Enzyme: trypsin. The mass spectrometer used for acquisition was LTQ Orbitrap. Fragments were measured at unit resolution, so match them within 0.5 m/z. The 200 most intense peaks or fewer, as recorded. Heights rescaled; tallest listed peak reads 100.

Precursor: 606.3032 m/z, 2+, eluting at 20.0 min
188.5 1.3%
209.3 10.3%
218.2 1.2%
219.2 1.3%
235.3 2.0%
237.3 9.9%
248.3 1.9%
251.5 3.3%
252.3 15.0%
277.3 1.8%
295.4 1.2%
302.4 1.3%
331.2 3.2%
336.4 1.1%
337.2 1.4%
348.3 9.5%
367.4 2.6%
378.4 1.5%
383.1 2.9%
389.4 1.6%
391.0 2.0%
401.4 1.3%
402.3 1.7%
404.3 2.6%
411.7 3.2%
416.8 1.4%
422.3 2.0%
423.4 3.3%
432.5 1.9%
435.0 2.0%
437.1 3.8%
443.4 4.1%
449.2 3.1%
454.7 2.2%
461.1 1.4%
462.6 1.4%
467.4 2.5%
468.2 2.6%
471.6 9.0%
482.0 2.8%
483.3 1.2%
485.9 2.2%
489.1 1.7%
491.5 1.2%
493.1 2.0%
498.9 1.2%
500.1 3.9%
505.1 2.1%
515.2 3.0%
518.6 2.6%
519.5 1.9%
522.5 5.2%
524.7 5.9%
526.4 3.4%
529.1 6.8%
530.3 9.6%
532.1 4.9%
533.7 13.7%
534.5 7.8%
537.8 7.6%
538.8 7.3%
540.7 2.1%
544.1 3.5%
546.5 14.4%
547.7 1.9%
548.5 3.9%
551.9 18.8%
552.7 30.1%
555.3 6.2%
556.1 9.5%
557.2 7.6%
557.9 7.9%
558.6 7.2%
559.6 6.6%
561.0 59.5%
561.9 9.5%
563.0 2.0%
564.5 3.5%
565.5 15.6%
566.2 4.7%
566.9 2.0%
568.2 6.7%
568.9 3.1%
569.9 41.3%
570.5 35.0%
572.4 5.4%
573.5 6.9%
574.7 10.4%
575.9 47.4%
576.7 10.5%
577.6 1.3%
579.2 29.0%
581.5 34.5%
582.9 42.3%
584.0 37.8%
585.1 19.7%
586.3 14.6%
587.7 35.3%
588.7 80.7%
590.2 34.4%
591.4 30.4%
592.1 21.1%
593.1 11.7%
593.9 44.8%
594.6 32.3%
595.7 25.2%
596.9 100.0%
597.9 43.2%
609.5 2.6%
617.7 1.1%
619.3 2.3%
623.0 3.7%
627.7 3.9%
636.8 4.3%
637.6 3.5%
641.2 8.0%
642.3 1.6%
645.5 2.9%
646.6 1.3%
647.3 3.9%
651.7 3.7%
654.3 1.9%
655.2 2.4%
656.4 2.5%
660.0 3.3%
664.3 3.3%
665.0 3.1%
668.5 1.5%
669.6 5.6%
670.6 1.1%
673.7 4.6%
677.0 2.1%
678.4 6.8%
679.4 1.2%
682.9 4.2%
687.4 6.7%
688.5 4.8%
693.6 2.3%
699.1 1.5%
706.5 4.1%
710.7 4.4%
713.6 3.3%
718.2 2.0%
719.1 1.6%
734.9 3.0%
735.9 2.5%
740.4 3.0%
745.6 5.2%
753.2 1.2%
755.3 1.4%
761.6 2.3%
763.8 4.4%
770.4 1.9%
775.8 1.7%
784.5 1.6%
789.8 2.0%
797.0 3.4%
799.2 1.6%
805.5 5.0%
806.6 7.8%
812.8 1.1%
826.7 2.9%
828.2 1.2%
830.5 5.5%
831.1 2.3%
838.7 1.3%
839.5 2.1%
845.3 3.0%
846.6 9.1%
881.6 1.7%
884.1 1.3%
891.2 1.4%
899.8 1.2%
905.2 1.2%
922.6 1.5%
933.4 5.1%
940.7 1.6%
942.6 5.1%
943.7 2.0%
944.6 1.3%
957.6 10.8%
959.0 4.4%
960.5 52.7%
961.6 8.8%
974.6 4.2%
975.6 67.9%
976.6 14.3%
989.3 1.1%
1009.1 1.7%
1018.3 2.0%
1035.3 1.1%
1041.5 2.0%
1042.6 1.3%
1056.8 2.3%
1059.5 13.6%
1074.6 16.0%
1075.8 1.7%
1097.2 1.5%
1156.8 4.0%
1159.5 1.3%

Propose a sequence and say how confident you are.
1) HVETNTYDVK(+6) - 99%

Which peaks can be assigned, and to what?
209.3: a(2); 237.3: b(2); 252.3: y(2); 348.3: b(3)-H2O; 367.4: y(3); 449.2: b(4)-H2O; 467.4: b(4); 530.3: y(4); 581.5: b(5); 596.9: precursor-H2O++; 664.3: b(6)-H2O; 846.6: y(7); 957.6: y(8)-H2O; 960.5: b(8); 961.6: b(8) isotope; 975.6: y(8); 976.6: y(8) isotope; 1059.5: b(9); 1074.6: y(9); 1075.8: y(9) isotope

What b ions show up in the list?
b2, b4, b5, b8 and b9.